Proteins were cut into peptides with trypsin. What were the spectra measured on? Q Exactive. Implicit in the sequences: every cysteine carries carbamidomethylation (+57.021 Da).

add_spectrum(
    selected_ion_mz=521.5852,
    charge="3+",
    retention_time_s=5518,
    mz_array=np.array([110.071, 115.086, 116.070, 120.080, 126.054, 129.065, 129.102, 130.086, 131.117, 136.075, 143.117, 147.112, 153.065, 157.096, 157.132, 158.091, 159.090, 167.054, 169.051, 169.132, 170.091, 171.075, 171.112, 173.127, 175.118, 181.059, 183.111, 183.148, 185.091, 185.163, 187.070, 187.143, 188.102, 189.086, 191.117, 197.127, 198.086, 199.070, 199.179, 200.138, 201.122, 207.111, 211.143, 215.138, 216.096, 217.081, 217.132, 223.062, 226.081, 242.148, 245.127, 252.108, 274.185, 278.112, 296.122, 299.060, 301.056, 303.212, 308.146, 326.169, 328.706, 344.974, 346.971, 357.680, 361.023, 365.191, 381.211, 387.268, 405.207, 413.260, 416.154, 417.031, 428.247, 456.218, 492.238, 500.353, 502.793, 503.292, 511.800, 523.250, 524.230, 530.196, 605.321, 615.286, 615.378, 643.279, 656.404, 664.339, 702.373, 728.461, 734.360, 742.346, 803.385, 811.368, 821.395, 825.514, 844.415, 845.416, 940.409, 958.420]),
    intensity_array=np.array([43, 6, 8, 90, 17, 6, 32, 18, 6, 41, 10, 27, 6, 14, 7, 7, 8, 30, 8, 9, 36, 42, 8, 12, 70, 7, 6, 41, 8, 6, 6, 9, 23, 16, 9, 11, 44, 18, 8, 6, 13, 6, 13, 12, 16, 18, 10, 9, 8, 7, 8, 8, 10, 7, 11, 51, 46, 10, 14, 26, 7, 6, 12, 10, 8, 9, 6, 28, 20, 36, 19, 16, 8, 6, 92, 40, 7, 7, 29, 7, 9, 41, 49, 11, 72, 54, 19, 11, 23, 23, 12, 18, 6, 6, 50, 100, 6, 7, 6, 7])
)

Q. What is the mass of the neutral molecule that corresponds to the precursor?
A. That works out to 1561.734 Da: (m/z − 1.00728) × 3.

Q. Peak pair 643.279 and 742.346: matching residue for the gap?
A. Spacing 99.067 -> valine (V), residue mass 99.068.

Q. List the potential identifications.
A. DYHNLVSELSTER
Confidence in the match: 0.99

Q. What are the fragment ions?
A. imm. H (110.071), imm. Y (136.075), y1-NH3 (158.091), y1 (175.118), internal HNL (365.191), y3 (405.207), b3 (416.154), y4 (492.238), b4 (530.196), y5 (605.321), a5 (615.286), b5 (643.279), y6 (734.360), b6 (742.346), y7-H2O (803.385), b7-H2O (811.368), y7 (821.395), b8-H2O (940.409), b8 (958.420)

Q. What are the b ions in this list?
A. b3, b4, b5, b6 and b8.